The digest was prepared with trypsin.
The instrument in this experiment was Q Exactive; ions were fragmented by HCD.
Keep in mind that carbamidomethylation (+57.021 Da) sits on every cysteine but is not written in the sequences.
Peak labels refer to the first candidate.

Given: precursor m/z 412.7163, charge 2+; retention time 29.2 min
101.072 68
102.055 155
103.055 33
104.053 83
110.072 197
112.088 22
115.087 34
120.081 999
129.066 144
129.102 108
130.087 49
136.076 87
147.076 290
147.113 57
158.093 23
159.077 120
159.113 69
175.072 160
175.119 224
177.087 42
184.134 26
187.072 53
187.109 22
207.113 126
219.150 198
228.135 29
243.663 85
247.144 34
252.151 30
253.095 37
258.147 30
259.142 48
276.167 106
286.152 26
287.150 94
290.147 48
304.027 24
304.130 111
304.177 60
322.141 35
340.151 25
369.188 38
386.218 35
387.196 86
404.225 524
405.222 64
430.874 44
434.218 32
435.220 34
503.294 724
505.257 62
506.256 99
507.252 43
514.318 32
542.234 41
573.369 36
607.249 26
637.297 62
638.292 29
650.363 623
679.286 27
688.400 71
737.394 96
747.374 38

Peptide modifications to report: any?
Modifications to report: none.

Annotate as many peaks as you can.
175.119: y1; 276.167: y2; 404.225: y3; 503.294: y4; 252.151: y4++; 650.363: y5; 737.394: y6; 175.072: b2; 322.141: b3; 158.093: y1-NH3; 259.142: y2-NH3; 386.218: y3-H2O; 387.196: y3-NH3; 304.130: b3-H2O; 147.076: a2; 219.150: FV-CO internal; 228.135: VQ internal; 247.144: FV internal; 101.072: immonium Q; 112.088: immonium R-NH3; 120.081: immonium F

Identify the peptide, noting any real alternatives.
SSFVQTR
Conf.: confident, 99%

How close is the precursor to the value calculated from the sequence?
Since the calculated m/z is 412.7167, the error works out to -0.9 ppm.

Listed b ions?
b2 and b3.

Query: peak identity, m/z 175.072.
m/z 175.072, ion b2, the first 2 residues (SS), charge 1+.

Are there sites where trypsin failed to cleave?
None.